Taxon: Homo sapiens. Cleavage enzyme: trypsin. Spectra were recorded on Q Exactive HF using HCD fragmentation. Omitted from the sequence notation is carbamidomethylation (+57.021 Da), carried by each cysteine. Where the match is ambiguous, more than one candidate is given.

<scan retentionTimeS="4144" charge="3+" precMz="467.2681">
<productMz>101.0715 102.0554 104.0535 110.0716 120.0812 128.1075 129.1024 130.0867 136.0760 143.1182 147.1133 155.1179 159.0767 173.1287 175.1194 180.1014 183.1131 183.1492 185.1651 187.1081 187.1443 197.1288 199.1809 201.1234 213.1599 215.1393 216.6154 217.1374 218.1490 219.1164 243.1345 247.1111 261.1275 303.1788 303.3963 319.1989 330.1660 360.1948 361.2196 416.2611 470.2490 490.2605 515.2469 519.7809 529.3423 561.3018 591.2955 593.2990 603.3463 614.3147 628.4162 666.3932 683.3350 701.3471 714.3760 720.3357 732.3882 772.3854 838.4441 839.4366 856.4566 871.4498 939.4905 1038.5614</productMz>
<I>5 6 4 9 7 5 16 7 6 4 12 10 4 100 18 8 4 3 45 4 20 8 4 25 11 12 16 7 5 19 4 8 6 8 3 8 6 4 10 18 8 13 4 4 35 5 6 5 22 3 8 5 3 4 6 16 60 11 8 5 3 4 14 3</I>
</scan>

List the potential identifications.
KQEEVSAVIIQR
Certainty: very high
Also possible: none

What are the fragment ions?
529.3423 → y4
416.2611 → y3
175.1194 → y1
772.3854 → b7
628.4162 → y5
303.1788 → y2
102.0554 → immonium E
101.0715 → immonium Q
871.4498 → b8
515.2469 → b4
701.3471 → b6
683.3350 → b6-H2O
614.3147 → b5
Apparently also in the isolation window: VIM(ox)VTGDHPITAK, 3+, precursor 466.59. Ions: y1 147.1133, b2 213.1599, y2 218.1490, y3 319.1989, b3 360.1948, y6 666.3932, y8 838.4441, y9 939.4905, y10 1038.5614